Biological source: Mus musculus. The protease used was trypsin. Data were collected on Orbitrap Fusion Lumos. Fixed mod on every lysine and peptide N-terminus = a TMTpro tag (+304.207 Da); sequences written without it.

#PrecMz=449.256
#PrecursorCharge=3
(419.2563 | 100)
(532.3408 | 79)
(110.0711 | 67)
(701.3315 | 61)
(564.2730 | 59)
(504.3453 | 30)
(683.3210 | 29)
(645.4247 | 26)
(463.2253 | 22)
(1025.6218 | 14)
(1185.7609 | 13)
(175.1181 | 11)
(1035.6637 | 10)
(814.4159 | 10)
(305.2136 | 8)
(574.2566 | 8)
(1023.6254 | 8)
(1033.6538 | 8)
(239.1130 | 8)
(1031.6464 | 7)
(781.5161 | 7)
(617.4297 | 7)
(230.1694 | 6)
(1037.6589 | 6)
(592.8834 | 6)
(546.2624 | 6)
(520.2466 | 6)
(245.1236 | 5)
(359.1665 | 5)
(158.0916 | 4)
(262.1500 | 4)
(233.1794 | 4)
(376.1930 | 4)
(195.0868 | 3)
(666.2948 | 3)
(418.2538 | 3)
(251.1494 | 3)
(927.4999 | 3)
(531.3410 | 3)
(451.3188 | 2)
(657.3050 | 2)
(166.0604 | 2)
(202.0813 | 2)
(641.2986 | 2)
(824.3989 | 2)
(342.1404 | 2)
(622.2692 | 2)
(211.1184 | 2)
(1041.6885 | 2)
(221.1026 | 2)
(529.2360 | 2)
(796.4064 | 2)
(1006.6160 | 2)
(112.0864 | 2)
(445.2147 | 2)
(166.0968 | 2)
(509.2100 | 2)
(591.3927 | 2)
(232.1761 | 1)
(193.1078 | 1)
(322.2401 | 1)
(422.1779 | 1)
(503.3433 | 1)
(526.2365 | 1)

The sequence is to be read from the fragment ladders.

Taking the precursor at m/z 449.256 with its charge of 3+, we get a neutral mass of 1344.746 Da.

y series from the C-terminal end, starting value H2O + H+ (19.018):
y1 175.1181: +156.1003 = R
y2 262.1500: +87.0319 = S
y3 376.1930: +114.0430 = N
y4 463.2253: +87.0323 = S
y5 564.2730: +101.0477 = T
y6 701.3315: +137.0585 = H
y7 814.4159: +113.0844 = L/I
y8 927.4999: +113.0840 = L/I
From the last y ion up to MH+: 418.25 = N with the terminal +304.21

b series | from N-terminus | start H+ (1.007):
b1 419.2563: +418.2490 = N with the terminal +304.21
b2 532.3408: +113.0845 = L/I
b3 645.4247: +113.0839 = L/I

For the matched peptide, NLIHTSNSR, the calculated mass is 1344.743 Da. Telling L from I takes more than these masses.

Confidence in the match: 0.99
Ions assigned:
| m/z | ion |
|---|---|
| 175.1181 | y1 +R |
| 262.1500 | y2 +S |
| 376.1930 | y3 +N |
| 463.2253 | y4 +S |
| 564.2730 | y5 +T |
| 701.3315 | y6 +H |
| 814.4159 | y7 +I |
| 927.4999 | y8 +L |
| 419.2563 | b1 +N |
| 532.3408 | b2 +L |
| 645.4247 | b3 +I |
| 158.0916 | y1-NH3 |
| 245.1236 | y2-NH3 |
| 359.1665 | y3-NH3 |
| 445.2147 | y4-H2O |
| 546.2624 | y5-H2O |
| 683.3210 | y6-H2O |
| 796.4064 | y7-H2O |
| 504.3453 | a2 |
| 617.4297 | a3 |
| 202.0813 | int. SN |
| 211.1184 | int. HT-CO |
| 221.1026 | int. HT-H2O |
| 239.1130 | int. HT |
| 251.1494 | int. IH |
| 110.0711 | immonium H |
| 112.0864 | immonium R-NH3 |
| 305.2136 | intact tag |